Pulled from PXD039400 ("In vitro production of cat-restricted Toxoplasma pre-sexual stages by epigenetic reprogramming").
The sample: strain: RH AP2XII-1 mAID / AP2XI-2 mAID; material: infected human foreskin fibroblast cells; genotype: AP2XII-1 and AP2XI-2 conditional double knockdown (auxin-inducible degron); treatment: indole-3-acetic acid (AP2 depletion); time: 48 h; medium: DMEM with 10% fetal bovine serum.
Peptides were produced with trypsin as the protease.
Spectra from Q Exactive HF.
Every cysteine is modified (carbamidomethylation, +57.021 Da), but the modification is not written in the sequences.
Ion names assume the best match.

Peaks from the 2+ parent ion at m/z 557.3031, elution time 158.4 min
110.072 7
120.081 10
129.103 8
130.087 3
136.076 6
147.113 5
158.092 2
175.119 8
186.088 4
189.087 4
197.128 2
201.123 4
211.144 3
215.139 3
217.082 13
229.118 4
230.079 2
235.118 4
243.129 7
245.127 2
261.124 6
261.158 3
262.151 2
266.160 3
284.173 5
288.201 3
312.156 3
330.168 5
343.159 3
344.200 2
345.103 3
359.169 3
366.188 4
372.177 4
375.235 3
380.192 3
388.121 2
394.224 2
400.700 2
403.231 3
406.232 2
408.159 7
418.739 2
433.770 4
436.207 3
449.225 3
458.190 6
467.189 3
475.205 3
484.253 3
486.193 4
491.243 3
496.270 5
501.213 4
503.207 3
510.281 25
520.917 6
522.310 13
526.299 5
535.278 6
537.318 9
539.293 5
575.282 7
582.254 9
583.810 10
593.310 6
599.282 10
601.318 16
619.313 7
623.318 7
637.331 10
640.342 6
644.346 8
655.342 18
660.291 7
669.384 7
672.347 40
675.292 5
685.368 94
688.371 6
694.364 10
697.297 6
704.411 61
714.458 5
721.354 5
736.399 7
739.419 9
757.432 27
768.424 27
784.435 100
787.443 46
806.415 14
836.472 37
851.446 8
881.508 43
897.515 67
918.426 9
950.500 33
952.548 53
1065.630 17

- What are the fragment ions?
  y1	175.119
y2	262.151
y3	375.235
y5	685.368
y6	784.435
y7	897.515
b2	217.082
b3	330.168
y1-NH3	158.092
y2-NH3	245.127
b3-H2O	312.156
b6-H2O	721.354
a2	189.087
imm(F)	120.081
imm(Y)	136.076

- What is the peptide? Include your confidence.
    SELVYFLSR: 99%

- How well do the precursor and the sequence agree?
  Referenced to the computed m/z of 557.3006, the error is +4.5 ppm.

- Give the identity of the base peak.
  The signal at m/z 784.435 corresponds to y6, namely the last 6 residues (VYFLSR), charge 1+.